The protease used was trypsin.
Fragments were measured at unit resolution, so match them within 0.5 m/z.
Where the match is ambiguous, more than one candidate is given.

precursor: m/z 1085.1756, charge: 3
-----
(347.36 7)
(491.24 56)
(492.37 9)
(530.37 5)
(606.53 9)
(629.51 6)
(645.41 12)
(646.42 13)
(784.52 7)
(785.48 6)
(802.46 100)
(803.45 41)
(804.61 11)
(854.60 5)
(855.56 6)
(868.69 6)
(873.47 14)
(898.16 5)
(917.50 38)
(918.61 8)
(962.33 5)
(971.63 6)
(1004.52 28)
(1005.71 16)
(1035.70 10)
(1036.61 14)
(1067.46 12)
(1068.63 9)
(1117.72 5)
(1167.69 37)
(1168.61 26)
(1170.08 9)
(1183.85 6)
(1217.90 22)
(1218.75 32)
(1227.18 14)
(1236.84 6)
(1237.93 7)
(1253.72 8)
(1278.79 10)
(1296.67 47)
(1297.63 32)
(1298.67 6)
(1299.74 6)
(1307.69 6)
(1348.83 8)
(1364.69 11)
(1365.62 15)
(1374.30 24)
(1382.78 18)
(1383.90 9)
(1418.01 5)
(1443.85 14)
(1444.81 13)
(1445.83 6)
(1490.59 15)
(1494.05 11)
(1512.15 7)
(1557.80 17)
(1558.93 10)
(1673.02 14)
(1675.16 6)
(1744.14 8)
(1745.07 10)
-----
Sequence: QFSANDKVYTVEKADNFEYSDPVDGSISK
Conf.: 99%
Modified residues: none
Chemical formula: C143H213N35O52
Monoisotopic mass: 3252.5099 Da
Precursor error: -1.5 ppm
Explained intensity: 67%
Bonds covered: 12 of 28
Precursor neutral mass: 3252.505 Da
Interpreted peaks: 347.36: y3, 491.24: y5, 606.53: y6, 802.46: y8, 917.50: y9, 1004.52: y10, 1167.69: y11, 1296.67: y12, 1443.85: y13, 1557.80: y14, 1253.72: b11, 1382.78: b12, 784.52: y8-H2O, 530.37: b5-H2O, 645.41: b6-H2O, 646.42: b6-NH3, 873.47: b8-NH3, 1364.69: b12-H2O, 1365.62: b12-NH3, 1217.90: b21-H2O++, 492.37: y5 iso1, 803.45: y8 iso1, 918.61: y9 iso1, 1005.71: y10 iso1, 1168.61: y11 iso1, 1297.63: y12 iso1, 1383.90: b12 iso1, 1444.81: y13 iso1, 1558.93: y14 iso1